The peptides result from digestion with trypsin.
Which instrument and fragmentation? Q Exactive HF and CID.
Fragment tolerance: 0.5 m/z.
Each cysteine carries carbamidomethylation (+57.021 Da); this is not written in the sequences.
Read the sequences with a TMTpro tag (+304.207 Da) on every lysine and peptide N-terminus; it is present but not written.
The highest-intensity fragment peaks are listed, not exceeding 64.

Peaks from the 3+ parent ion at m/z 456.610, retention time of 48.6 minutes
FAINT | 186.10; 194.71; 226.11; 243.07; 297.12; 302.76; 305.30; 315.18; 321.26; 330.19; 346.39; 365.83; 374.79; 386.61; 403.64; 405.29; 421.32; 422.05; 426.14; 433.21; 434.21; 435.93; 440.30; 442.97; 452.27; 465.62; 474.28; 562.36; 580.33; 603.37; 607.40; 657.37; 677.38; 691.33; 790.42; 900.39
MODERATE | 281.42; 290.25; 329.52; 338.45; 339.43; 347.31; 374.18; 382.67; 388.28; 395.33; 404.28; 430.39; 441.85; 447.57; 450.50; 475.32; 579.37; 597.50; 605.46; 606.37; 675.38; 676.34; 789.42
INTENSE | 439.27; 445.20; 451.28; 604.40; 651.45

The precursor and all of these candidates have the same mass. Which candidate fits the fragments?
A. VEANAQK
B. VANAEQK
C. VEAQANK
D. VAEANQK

D, i.e. VAEANQK.

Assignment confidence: very high
Interpreted peaks: 451.28 y1, 226.11 y1²⁺, 579.37 y2, 290.25 y2²⁺, 347.31 y3²⁺, 382.67 y4²⁺, 447.57 y5²⁺, 404.28 b1, 475.32 b2, 604.40 b3, 338.45 b4²⁺, 789.42 b5, 395.33 b5²⁺, 562.36 y2-NH3, 657.37 b4-H2O, 675.38 b4 or y3-H2O, 405.29 b1+i, 452.27 y1+i, 580.33 y2+i, 605.46 b3+i, 790.42 b5+i